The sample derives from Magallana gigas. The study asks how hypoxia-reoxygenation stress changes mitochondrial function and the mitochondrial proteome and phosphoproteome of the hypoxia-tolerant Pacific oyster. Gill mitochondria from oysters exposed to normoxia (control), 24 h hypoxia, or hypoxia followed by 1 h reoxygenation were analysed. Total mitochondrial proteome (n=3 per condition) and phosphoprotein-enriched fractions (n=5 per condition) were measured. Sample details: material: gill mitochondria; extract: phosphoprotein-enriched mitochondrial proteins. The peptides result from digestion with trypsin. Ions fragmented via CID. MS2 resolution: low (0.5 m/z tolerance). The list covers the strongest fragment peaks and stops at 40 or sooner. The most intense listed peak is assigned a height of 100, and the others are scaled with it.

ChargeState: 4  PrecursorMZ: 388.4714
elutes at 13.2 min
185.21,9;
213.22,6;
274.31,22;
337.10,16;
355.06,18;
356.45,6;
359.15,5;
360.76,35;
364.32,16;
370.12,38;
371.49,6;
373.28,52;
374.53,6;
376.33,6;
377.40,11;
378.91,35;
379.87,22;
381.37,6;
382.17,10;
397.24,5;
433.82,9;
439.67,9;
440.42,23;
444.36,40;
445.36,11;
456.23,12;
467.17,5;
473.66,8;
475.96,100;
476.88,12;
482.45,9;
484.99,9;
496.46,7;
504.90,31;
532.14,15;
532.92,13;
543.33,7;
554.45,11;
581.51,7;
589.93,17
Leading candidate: [Carbamidomethyl]-KVAEKEHEVAVVR [80%]
Precursor neutral mass: 1549.856 Da
Explained peaks: 274.31 y2, 337.10 y6(2+) or b8(3+), 370.12 b9(3+), 373.28 y3, 440.42 b7(2+), 444.36 y4, 445.36 y4+i, 456.23 y12(3+), 504.90 b8(2+), 543.33 y5, 554.45 b9(2+)